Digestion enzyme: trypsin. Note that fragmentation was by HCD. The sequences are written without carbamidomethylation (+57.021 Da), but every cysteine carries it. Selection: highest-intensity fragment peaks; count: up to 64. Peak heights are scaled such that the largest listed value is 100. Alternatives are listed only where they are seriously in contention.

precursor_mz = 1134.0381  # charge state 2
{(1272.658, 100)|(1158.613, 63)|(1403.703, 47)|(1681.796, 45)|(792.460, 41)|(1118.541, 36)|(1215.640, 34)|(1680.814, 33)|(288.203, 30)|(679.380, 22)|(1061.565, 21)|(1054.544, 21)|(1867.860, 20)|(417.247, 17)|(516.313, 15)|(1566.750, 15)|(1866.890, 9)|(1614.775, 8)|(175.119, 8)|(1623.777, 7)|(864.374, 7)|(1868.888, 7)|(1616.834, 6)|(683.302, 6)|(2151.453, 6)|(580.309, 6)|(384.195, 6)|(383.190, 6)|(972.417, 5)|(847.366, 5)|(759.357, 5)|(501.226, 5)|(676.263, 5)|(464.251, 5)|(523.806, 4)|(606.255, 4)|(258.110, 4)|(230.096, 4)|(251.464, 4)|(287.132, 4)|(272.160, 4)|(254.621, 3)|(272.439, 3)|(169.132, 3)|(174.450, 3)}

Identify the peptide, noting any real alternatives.
VATEGEGGYMGGPPGDLYVEIR, 0.99

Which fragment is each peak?
1272.658: y12; 1158.613: y10; 1403.703: y13; 792.460: y6; 1215.640: y11; 1680.814: y16; 288.203: y2; 679.380: y5; 1061.565: y9; 417.247: y3; 516.313: y4; 1566.750: y14; 1866.890: y18; 175.119: y1; 1623.777: y15; 864.374: b9; 683.302: b8-H2O; 383.190: b4-H2O; 272.160: b3

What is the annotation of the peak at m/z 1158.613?
The signal at m/z 1158.613 corresponds to y10, namely the last 10 residues (PPGDLYVEIR), charge 1+.

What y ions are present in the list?
y1, y2, y3, y4, y5, y6, y9, y10, y11, y12, y13, y14, y15, y16 and y18.

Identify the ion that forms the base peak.
That peak, m/z 1272.658, is y12: the last 12 residues (GGPPGDLYVEIR), charge 1+.